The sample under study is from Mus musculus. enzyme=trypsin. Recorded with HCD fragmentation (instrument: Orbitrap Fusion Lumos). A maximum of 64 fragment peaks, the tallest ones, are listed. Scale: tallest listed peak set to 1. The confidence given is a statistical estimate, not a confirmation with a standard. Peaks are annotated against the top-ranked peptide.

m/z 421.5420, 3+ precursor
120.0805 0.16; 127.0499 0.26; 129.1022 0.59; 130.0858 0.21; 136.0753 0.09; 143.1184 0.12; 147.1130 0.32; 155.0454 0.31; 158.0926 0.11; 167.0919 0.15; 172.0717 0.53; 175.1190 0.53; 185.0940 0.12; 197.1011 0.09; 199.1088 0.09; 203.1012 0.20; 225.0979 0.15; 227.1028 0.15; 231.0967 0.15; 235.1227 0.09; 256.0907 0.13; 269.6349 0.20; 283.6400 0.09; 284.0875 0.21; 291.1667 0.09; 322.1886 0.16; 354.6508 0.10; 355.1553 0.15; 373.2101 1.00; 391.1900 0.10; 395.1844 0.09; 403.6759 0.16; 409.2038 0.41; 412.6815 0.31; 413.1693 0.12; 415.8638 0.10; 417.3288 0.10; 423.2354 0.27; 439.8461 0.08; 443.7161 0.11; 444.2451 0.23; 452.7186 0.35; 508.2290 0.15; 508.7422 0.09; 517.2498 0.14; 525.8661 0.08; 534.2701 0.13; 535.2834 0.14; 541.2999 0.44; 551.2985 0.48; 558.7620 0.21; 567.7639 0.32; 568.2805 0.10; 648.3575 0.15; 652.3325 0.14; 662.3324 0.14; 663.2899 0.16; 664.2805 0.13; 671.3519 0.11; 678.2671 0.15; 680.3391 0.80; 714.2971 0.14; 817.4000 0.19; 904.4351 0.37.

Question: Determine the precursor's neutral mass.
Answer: The m/z less the proton mass (1.00728), all multiplied by 3, is 1261.604 Da.

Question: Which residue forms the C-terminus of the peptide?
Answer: The residue is arginine (R).

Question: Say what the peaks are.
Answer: 175.1190 = y1; 322.1886 = y2; 423.2354 = y3; 551.2985 = y4; 680.3391 = y5; 817.4000 = y6; 409.2038 = y6²⁺; 904.4351 = y7; 452.7186 = y7²⁺; 567.7639 = y9²⁺; 158.0926 = y1-NH3; 534.2701 = y4-NH3; 662.3324 = y5-H2O; 443.7161 = y7-H2O²⁺; 508.2290 = y8-H2O²⁺; 558.7620 = y9-H2O²⁺; 415.8638 = p-NH3³⁺; 120.0805 = immonium F

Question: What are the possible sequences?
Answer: KTESHEQTFR
Conf.: 99%
Next best: -

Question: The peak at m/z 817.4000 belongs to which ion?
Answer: The peak at m/z 817.4000 is assigned to y6, which represents the last 6 residues (HEQTFR), charge 1+.

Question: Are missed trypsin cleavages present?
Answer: Yes, 1; the enzyme did not cut after K1.

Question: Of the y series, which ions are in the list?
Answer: y1, y2, y3, y4, y5, y6, y7 and y9.

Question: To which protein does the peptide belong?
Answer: Factor VII-activating protease (Habp2, Q8K0D2), residues 380 to 389.